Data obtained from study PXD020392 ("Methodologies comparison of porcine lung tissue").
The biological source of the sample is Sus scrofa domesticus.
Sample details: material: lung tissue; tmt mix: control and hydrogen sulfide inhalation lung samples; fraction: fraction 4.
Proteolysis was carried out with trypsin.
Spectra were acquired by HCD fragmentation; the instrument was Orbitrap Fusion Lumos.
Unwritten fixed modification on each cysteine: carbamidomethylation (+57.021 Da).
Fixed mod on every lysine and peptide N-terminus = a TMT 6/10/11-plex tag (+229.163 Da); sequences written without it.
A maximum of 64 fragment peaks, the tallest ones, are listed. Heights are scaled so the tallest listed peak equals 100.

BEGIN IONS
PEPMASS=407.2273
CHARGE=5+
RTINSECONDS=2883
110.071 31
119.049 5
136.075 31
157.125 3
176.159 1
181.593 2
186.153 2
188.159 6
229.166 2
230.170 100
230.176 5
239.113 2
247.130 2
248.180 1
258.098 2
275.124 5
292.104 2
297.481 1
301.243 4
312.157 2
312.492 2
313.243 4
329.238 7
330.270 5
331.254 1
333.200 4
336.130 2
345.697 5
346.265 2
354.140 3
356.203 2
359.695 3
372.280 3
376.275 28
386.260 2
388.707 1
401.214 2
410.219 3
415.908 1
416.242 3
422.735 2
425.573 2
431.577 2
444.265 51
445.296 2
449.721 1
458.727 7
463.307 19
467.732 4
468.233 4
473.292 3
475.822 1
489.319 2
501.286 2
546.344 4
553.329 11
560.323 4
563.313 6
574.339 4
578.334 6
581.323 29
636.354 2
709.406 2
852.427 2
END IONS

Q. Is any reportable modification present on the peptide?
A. Nope.

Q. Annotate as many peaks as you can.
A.
ion	m/z
y1+	376.275
y2+	463.307
y3+	578.334
b1+	329.238
b2+	444.265
b3+	581.323
b4++	359.695
b5++	410.219
b6++	467.732
b6+++	312.157
y2-H2O+	445.296
y3-H2O+	560.323
b3-H2O+	563.313
b5-H2O++	401.214
b6-H2O++	458.727
a1+	301.243
a3+	553.329
int(HT)	239.113
int(HH-CO)	247.130
int(HH)	275.124
int(HTD-H2O)	336.130
int(HTD)	354.140
int(DK)	473.292
int(TDK)	574.339
int(DKY)	636.354
immonium H	110.071
immonium Y	136.075
cleaved tag	230.170
b6+++ iso1	312.492
b6++ iso1	468.233

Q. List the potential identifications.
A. VDHHTDKYDSK
Reliability: confident, 99%

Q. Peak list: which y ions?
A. y1, y2 and y3.

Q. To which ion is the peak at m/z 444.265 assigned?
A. At m/z 444.265 the ion is b2+, which denotes the first 2 residues (VD), charge 1+.